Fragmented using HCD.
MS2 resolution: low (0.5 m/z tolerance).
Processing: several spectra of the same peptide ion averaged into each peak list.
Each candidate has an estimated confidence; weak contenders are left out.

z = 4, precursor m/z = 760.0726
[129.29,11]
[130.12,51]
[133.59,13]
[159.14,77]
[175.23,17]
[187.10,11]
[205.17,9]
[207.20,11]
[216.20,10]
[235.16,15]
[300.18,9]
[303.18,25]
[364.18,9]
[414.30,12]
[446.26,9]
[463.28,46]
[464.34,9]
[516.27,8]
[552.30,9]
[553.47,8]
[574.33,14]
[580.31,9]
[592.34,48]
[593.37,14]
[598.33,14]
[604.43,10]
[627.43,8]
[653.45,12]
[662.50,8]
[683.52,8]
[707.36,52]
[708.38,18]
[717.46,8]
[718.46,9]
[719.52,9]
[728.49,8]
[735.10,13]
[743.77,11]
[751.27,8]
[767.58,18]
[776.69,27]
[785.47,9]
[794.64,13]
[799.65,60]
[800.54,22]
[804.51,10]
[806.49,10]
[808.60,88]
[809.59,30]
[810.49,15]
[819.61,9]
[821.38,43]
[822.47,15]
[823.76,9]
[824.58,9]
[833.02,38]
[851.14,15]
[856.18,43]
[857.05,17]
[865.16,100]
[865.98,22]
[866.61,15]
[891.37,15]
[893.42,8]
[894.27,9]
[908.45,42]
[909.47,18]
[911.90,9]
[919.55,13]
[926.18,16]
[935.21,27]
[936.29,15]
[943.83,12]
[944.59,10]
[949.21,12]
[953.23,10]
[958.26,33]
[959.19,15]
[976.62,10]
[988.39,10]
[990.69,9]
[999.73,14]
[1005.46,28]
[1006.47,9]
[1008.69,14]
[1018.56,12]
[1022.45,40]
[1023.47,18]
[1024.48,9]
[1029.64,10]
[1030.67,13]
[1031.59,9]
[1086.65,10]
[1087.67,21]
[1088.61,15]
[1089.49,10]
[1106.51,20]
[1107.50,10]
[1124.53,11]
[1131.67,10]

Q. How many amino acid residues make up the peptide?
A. The peptide has 25 residues.

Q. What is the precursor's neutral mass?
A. Result 3036.261 Da; calc: (m/z − 1.00728) × 4.

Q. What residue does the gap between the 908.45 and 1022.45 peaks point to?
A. With a residue mass of 114.04, asparagine (N) matches the gap of 114.00.

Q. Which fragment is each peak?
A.
- 159.14: W immonium
- 175.23: y1
- 303.18: y3
- 364.18: b3
- 446.26: y4-NH3
- 463.28: y4
- 464.34: y4 M+1
- 574.33: y5-H2O
- 580.31: b5-H2O
- 592.34: y5
- 593.37: y5 M+1
- 598.33: b5
- 662.50: b11++
- 707.36: y6
- 708.38: y6 M+1
- 808.60: b13++
- 821.38: y7
- 822.47: y7 M+1
- 856.18: b14-H2O++
- 865.16: b14++
- 891.37: y8-NH3
- 908.45: y8
- 909.47: y8 M+1
- 958.26: b15++
- 1005.46: y9-NH3
- 1006.47: y9-NH3 M+1
- 1008.69: b16++
- 1022.45: y9
- 1023.47: y9 M+1
- 1106.51: y10-NH3
- 1107.50: y10-NH3 M+1

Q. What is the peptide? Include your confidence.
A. ESM(ox)PHPDERVEYELWTNSNDEC(cam)GAR
Assignment confidence: confident, 99%